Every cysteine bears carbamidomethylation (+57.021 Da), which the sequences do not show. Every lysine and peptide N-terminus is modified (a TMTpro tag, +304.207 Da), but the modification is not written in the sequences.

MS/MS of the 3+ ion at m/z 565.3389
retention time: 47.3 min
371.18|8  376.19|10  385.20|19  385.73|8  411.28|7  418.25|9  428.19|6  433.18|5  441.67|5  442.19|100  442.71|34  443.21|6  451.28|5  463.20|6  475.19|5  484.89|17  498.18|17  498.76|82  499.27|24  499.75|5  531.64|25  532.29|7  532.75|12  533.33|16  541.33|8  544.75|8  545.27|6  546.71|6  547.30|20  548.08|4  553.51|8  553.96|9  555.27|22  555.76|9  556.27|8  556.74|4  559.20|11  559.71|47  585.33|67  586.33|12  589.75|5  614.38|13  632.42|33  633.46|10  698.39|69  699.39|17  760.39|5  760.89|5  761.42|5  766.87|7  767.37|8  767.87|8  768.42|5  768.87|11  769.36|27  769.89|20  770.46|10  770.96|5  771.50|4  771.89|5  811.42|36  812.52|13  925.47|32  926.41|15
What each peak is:
ion	m/z
y3	411.28
y4	498.18
y5	585.33
y6	698.39
y7	811.42
y8	925.47
b1	418.25
b3	632.42
b4	769.36
b4++	385.20
b5++	442.19
b6++	498.76
b7++	555.27
b3-H2O	614.38
y9++ or b2	531.64
precursor-H2O+++	559.71
y5 isotope	586.33
b3 isotope	633.46
y6 isotope	699.39
y7 isotope	812.52
y8 isotope	926.41
Likeliest peptide: LLTHNLLSSHVR, 99%
Modified residues: only the fixed ones
Chemical formula: C69[13C]7H129N21[15N]2O20
Calculated mass: 1692.9960 Da
Bonds covered: 8 of 11
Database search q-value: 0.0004
Source protein: Multifunctional methyltransferase subunit TRM112-like protein (TRMT112, Q9UI30)
Position in protein: 3-14
Species: Homo sapiens
Precursor neutral mass: 1692.995 Da
Residues the ladder does not order: L2-T3, H10-R12

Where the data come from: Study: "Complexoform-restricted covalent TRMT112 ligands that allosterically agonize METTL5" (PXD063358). Source species: Homo sapiens. The digesting enzyme was trypsin. Fragmentation | CID. Fragments were measured at unit resolution, so match them within 0.5 m/z.